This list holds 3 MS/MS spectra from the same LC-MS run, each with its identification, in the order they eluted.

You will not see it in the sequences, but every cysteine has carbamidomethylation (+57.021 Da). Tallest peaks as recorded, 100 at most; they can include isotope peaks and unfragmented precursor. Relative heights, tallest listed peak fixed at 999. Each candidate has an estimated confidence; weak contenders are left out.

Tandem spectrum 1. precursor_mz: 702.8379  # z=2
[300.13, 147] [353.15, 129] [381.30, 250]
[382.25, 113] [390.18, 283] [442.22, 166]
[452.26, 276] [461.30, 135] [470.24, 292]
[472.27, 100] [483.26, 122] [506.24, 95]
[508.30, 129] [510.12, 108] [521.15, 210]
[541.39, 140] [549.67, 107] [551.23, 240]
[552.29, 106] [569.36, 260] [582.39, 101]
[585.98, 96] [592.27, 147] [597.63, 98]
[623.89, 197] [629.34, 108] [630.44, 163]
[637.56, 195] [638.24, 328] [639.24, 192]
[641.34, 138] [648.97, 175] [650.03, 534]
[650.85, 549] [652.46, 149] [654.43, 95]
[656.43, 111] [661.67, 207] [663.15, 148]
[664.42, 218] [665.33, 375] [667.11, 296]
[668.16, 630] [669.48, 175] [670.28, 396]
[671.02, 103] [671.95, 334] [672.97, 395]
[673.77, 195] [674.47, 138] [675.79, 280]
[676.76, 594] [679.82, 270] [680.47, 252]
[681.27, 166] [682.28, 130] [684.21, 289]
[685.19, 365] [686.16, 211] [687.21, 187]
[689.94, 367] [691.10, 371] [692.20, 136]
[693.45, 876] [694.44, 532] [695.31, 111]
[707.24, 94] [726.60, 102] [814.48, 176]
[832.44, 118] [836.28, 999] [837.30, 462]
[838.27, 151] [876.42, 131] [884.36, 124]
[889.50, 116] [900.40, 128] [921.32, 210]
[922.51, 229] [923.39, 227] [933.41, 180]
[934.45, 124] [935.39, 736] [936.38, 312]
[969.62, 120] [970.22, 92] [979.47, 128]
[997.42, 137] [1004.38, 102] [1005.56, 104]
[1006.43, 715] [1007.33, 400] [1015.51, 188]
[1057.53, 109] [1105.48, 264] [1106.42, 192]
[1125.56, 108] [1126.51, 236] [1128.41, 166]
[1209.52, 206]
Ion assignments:
- 390.18: y4
- 521.15: y5 +M
- 592.27: y6 +A
- 707.24: y7 +N(deam)
- 836.28: y8 +E
- 935.39: y9 +V
- 1006.43: y10 +A
- 1105.48: y11 +V
- 638.24: y13++ +GI
- 300.13: b3 +EGI
- 470.24: b5 +VA
- 569.36: b6 +V
- 884.36: b9 +EN(deam)A
- 1015.51: b10 +M
- 452.26: b5-H2O
- 551.23: b6-H2O
- 997.42: b10-H2O
- 1125.56: b12-H2O
- 1126.51: b12-NH3
- 442.22: a5
- 552.29: b6-H2O isotope
- 837.30: y8 isotope
- 936.38: y9 isotope
- 1007.33: y10 isotope
- 1106.42: y11 isotope
Putative peptide: EGIVAVEN(deam)AMGADK
ID confidence: confident, 98%
Competing matches: none in contention
Monoisotopic mass: 1403.6602 Da
Precursor mass error: +0.7 ppm
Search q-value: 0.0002

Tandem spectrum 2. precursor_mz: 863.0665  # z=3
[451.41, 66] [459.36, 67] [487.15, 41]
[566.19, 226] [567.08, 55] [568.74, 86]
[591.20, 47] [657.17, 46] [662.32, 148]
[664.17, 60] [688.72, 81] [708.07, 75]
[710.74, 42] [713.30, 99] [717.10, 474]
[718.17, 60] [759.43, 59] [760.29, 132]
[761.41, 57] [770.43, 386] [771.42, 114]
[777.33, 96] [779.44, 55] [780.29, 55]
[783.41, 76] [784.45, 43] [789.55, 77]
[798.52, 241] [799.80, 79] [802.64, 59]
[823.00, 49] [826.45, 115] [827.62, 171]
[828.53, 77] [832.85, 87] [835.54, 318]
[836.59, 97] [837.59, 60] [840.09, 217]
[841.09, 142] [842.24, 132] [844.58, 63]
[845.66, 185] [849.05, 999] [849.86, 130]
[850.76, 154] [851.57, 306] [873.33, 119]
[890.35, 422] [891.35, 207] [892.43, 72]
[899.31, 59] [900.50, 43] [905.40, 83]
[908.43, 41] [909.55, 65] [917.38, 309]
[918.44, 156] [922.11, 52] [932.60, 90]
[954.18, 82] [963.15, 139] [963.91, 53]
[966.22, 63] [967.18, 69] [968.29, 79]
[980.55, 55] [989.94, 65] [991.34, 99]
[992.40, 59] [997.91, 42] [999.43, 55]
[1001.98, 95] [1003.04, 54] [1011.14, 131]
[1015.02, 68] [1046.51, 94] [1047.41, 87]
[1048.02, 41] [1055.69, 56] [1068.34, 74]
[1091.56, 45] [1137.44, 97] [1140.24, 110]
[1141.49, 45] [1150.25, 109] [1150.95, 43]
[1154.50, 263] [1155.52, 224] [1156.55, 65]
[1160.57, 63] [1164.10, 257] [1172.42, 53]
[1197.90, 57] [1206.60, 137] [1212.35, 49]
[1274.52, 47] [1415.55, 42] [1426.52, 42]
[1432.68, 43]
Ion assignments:
- 566.19: y4
- 713.30: y5 +F
- 770.43: y6 +G
- 917.38: y7 +F
- 1046.51: y8 +E
- 1160.57: y9 +N
- 1274.52: y10 +N
- 688.72: y11++ +T
- 1432.68: y12 +G
- 717.10: y12++
- 798.52: y13++ +Y
- 849.05: y14++ +T
- 905.40: y15++ +I
- 963.15: y16++ +D
- 591.20: b5
- 662.32: b6 +A
- 777.33: b7 +D
- 890.35: b8 +I
- 991.34: b9 +T
- 1154.50: b10 +Y
- 1426.52: b13 +GTN
- 835.54: b15++ +NE
- 1011.14: b18++ +FGF
- 1150.25: b20++ +DY
- 1206.60: b21++ +L
- 760.29: b7-NH3
- 873.33: b8-NH3
- 826.45: b15-H2O++
- 1001.98: b18-H2O++
- 1137.44: b10-NH3 or y19++
- 567.08: y4 isotope
- 761.41: b7-NH3 isotope
- 771.42: y6 isotope
- 891.35: b8 isotope
- 918.44: y7 isotope
- 992.40: b9 isotope
- 1155.52: b10 isotope
Putative peptide: IEAYNADITYGTNNEFGFDYLR with an M+1 precursor
ID confidence: confident, 99%
Competing matches: none in contention
Monoisotopic mass: 2585.1710 Da
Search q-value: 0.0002
From protein: Protein translocase subunit SecA (secA, A0ABT5UN56)
Location: 164-185

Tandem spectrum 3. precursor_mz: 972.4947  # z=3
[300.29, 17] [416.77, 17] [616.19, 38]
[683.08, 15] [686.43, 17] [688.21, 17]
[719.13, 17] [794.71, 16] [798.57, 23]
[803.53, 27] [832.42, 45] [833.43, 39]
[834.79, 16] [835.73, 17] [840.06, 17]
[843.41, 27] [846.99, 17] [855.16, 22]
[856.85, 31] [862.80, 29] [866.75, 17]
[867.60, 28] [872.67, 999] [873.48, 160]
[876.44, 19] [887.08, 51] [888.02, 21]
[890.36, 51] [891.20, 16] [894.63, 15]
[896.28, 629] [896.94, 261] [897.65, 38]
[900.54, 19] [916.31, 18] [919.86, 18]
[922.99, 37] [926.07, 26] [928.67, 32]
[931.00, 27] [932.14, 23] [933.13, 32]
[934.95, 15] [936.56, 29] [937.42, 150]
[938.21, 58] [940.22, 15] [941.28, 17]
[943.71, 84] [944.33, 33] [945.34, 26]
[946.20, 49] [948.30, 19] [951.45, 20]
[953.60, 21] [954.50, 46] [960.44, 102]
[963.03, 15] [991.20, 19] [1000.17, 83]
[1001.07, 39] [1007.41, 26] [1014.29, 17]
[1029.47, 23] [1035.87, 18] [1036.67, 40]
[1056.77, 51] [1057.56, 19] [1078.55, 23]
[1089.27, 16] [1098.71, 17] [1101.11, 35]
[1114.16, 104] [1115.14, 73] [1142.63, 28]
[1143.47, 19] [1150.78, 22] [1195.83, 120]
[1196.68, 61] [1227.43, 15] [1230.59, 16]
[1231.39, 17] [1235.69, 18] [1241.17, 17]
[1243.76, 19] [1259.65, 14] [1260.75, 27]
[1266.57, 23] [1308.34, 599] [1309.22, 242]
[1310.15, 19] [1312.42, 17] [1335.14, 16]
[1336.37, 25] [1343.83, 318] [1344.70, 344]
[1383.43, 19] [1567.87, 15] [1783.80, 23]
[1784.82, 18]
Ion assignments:
- 832.42: y7
- 1344.70: y11
- 887.08: y15++
- 943.71: y16++ +L
- 1000.17: y17++ +I
- 1056.77: y18++ +I
- 1114.16: y19++ +D
- 1195.83: y20++ +Y
- 1308.34: y22++ +PQ
- 872.67: y22+++
- 1343.83: y23++ +A
- 896.28: y23+++
- 803.53: b7
- 1029.47: b9 +II
- 1142.63: b10 +L
- 1143.47: b10 isotope
Putative peptide: VEAPQYDIILNANENPWDFPEALKK with an M+1 precursor
ID confidence: confident, 99%
Competing matches: none in contention
Monoisotopic mass: 2913.4549 Da
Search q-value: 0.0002

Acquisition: The biological material was derived from Eubacterium limosum. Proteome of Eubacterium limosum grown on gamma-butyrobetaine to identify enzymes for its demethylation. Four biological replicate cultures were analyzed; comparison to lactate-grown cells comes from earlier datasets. Conditions of this sample: strain: ATCC 8486; genome: CP019962.1; material: cells; treatment: gamma-butyrobetaine as growth substrate; dose: 50 mM; medium: defined anaerobic low salt medium. Protease: trypsin. The mass spectrometer was Orbitrap Fusion. The fragment scans are low resolution (about ±0.5 m/z).